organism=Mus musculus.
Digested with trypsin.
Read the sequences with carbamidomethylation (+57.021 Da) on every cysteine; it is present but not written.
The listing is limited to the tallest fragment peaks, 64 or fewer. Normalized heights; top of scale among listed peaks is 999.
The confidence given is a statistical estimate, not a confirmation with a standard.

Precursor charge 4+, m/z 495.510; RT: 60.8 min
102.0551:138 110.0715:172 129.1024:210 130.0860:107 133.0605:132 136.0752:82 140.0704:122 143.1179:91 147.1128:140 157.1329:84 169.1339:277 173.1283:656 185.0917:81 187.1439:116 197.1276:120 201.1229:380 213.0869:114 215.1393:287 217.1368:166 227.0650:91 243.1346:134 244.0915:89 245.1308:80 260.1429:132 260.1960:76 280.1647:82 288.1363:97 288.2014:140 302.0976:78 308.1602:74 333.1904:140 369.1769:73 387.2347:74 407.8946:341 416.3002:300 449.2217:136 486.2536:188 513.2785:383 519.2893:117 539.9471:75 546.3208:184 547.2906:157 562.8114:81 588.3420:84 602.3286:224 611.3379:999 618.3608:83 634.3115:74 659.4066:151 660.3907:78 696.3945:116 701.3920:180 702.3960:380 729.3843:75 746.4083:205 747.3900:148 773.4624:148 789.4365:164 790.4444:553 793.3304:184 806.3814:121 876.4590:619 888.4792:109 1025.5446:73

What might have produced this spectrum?
  ETLEDGLPVHDGKGDIRK: 99%

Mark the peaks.
611.3379 → y11^2
513.2785 → y9^2
407.8946 → y11^3
416.3002 → y3
602.3286 → y11-H2O^2
129.1024 → y1-H2O
110.0715 → Imm-H
773.4624 → y7
147.1128 → y1
102.0551 → a1
696.3945 → y13^2
213.0869 → b2-H2O
130.0860 → y1-NH3
588.3420 → y5
562.8114 → y10^2
302.0976 → EDG internal
387.2347 → y7^2
1025.5446 → y9

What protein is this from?
Heme oxygenase 2 (Hmox2, O70252), residues 246 to 263.

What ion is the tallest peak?
m/z 611.3379, ion y11^2, the last 11 residues (PVHDGKGDIRK), charge 2+.

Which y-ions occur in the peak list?
y1, y3, y5, y7, y9, y10, y11 and y13.

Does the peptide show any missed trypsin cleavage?
The count is 2, after K13 and R17.